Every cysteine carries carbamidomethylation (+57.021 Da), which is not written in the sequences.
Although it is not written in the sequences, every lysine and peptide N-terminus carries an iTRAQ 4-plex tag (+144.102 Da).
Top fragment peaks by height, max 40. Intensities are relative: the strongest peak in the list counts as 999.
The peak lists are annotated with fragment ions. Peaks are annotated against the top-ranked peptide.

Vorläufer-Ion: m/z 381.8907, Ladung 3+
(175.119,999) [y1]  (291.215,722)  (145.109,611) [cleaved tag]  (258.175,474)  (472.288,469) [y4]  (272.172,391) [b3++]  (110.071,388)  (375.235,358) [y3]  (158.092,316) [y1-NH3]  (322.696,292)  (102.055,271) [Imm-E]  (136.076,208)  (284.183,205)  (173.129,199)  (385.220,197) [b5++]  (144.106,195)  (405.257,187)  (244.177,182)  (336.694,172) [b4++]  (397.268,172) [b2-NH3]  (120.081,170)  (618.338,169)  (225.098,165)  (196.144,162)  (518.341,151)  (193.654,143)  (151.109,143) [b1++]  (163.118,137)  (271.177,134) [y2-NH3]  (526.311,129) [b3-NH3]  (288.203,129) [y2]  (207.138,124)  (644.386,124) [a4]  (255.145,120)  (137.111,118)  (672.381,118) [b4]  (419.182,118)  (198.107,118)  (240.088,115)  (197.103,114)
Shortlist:
  RLEEPSLR	99%
Elemental formula: C46[13C]3H86N15[15N]O15
Monoisotopic mass: 1142.6530 Da
Precursor mass error: -2.3 ppm
Share of listed intensity explained: 49%
Bond coverage: 6 of 7
Organism: Mus musculus
Neutral mass: 1142.650 Da
Order not fixed by the main ion series: L2-E3

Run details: Taxonomy: Mus musculus. Digest: trypsin. Tandem mass spectra were obtained on Q Exactive.